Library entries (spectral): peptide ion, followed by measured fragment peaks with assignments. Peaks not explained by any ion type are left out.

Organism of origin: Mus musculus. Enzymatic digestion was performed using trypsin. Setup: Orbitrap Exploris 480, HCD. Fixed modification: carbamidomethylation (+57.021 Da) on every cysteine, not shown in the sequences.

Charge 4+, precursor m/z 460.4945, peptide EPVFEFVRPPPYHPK
110.071 473 imm. H
120.081 999 imm. F
129.102 195 y_1-H2O
130.086 66 y_1-NH3
136.075 56 imm. Y
147.113 168 y_1
209.092 287 b_2-H2O
226.154 107 y_2-H2O
235.119 45 HP internal
244.165 534 y_2
249.123 202 FE-CO internal
277.117 110 FE internal
381.226 60 y_3
403.245 64 FVR internal
496.279 53 y_8++
545.810 68 y_9++
619.344 218 y_10++
641.341 85 y_5
683.865 188 y_11++
738.393 54 y_6
757.404 73 y_12++
835.446 87 y_7
986.512 78 b_8-H2O
Posterior probability: 0.99

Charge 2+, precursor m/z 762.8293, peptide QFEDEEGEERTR
120.081 42 imm. F
175.119 125 y_1
248.139 84 a_2
258.123 40 b_2-H2O
276.166 51 y_2
374.190 71 y_6++
432.267 44 y_3
438.712 40 y_7++
494.230 43 y_8-H2O++
502.192 85 b_4-H2O
503.236 373 y_8++
560.745 87 y_9++
561.307 44 y_4
730.343 90 y_6-NH3
747.365 52 y_6
753.826 606 p-H2O++
754.321 999 p-NH3++
859.398 52 y_7-NH3
988.442 43 y_8-NH3
1005.466 49 y_8
1103.453 57 y_9-NH3
1232.499 59 y_10-NH3
1249.527 41 y_10
Posterior probability: 0.99

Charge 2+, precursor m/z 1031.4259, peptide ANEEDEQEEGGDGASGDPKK
129.102 138 y_1-H2O
147.112 58 y_1
169.060 55 b_2-NH3
186.087 204 b_2
226.155 338 PK internal
240.100 32 EQ-H2O internal
241.081 52 EE-H2O internal
244.092 64 NE internal
245.076 70 ED internal
258.108 62 EQ internal
259.092 44 EE internal
275.207 48 y_2
298.103 79 b_3-NH3
315.129 159 b_3
354.249 50 y_3-H2O
355.125 34 NEE-H2O internal
369.142 35 EQE-H2O internal
372.260 999 y_3
373.136 96 NEE internal
387.151 35 EQE internal
427.147 74 b_4-NH3
444.170 60 b_4
488.164 32 NEED internal
541.188 36 b_5-H2O
542.174 54 b_5-NH3
544.308 77 y_5
559.201 106 b_5
631.341 143 y_6
670.222 56 b_6-H2O
688.237 85 b_6
759.399 232 y_8
799.279 41 b_7-NH3
816.300 51 b_7
874.431 47 y_9
928.327 33 b_8-NH3
931.451 104 y_10
938.888 36 y_18++
945.346 59 b_8
988.471 311 y_11
1022.424 40 p-H2O++
1099.504 43 y_12-H2O
1117.512 186 y_12
1228.541 54 y_13-H2O
1246.553 213 y_13
1357.578 73 y_14-NH3
1374.606 67 y_14
1503.644 40 y_15
1618.680 42 y_16
1619.681 47 y_16 M+1
Posterior probability: 0.99